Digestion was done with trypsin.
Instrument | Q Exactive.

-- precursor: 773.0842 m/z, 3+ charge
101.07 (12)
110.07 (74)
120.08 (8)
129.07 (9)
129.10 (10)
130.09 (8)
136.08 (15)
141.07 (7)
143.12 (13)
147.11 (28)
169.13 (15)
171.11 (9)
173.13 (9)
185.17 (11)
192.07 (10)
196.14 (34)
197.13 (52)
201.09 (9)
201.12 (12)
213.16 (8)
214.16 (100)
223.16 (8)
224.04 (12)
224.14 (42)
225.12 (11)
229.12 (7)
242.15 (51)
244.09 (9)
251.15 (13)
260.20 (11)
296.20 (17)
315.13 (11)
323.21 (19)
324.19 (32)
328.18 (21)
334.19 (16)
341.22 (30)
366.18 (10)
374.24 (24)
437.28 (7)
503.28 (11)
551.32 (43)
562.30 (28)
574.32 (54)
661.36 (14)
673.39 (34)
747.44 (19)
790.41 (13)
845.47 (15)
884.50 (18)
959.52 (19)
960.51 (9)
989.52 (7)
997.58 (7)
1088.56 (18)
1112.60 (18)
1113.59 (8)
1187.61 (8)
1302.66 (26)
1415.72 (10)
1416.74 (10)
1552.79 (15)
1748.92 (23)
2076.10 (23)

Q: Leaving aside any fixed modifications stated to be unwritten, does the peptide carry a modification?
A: No modification to report.

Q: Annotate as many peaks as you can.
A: 101.07 -> a1, 110.07 -> imm(H), 129.10 -> y1-H2O, 130.09 -> y1-NH3, 143.12 -> internal-VA-CO, 147.11 -> y1, 169.13 -> internal-PV-CO, 171.11 -> internal-VA, 173.13 -> internal-TV-CO, 185.17 -> internal-LV-CO, 197.13 -> internal-PV, 201.09 -> internal-AE, 201.12 -> internal-TV, 213.16 -> internal-LV, 214.16 -> a2, 223.16 -> internal-HI-CO, 224.14 -> b2-H2O, 225.12 -> b2-NH3, 229.12 -> internal-LD, 242.15 -> b2, 244.09 -> internal-EN, 251.15 -> internal-HI, 260.20 -> y2, 315.13 -> internal-ENA, 323.21 -> b3-H2O, 324.19 -> b3-NH3, 328.18 -> internal-VLD, 334.19 -> internal-PVH, 341.22 -> b3, 366.18 -> internal-HID, 374.24 -> y3, 437.28 -> b4-NH3, 503.28 -> y4, 551.32 -> b5-H2O, 562.30 -> internal-PVHID, 574.32 -> y5, 661.36 -> internal-PVHIDV, 673.39 -> y6, 747.44 -> b7-H2O, 845.47 -> y8, 884.50 -> b8-H2O, 959.52 -> y9, 997.58 -> b9-H2O, 1088.56 -> y10, 1112.60 -> b10-H2O, 1113.59 -> b10-NH3, 1302.66 -> y12, 1552.79 -> y14, 1748.92 -> y16, 2076.10 -> y19

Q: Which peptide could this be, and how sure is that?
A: QLVLDPVHIDVENATVAENIK (almost certain)

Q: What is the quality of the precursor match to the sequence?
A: Referenced to the computed m/z of 773.0848, the error is -0.8 ppm.

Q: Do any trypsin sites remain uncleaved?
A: None.